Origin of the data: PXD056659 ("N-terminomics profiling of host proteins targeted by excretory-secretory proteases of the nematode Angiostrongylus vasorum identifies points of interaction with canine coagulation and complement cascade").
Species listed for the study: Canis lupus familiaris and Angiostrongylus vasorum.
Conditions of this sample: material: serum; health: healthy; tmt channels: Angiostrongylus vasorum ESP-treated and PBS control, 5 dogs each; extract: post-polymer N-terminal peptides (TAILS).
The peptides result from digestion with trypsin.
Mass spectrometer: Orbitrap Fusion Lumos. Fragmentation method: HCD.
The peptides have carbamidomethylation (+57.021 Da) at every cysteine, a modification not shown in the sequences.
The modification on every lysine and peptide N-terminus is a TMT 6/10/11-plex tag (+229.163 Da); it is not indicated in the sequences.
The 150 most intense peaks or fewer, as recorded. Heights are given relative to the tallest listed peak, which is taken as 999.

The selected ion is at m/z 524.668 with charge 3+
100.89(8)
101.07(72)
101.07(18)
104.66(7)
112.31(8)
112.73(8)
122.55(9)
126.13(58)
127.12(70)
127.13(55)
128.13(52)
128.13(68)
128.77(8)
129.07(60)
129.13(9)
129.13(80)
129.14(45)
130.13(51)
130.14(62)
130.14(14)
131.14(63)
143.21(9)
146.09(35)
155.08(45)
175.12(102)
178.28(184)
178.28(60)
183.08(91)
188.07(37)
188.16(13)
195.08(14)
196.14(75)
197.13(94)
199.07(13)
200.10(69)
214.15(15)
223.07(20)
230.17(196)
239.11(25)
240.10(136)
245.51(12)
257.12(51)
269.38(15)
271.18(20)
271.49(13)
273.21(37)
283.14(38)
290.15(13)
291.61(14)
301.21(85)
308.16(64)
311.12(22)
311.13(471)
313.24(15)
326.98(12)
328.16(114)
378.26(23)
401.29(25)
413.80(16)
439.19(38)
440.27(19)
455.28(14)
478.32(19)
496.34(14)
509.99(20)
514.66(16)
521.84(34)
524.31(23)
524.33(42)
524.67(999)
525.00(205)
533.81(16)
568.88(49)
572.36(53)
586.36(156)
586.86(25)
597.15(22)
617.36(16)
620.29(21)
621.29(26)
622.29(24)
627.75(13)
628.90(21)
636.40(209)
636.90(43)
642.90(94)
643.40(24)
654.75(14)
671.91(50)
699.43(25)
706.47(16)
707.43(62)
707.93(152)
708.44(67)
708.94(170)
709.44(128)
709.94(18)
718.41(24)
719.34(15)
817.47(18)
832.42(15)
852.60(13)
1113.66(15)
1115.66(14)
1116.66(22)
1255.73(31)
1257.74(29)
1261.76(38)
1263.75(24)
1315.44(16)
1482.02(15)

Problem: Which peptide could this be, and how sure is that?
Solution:
- APKVTSELLR: almost certain, 99%

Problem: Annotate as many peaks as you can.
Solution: tag reporter (126.13), tag reporter (127.12), tag reporter (127.13), tag reporter (128.13), tag reporter (128.13), tag reporter (129.13), tag reporter (129.13), tag reporter (129.14), tag reporter (130.13), tag reporter (130.14), tag reporter (130.14), tag reporter (131.14), y1 (175.12), whole tag (230.17), y2-NH3 (271.18), a1 (273.21), b1 (301.21), b3²⁺ (378.26), y3 (401.29), b5²⁺ (478.32), b6²⁺ (521.84), p³⁺ (524.67), p³⁺ M+1 (525.00), b7²⁺ (586.36), b7²⁺ M+1 (586.86), y5 (617.36), y9²⁺ (636.40), y9²⁺ M+1 (636.90), b8²⁺ (642.90), b8²⁺ M+1 (643.40), b9²⁺ (699.43), y6 (718.41), y7 (817.47)

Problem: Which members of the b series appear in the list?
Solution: b1, b3, b5, b6, b7, b8 and b9.

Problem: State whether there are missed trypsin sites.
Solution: 1 left uncut: after K3.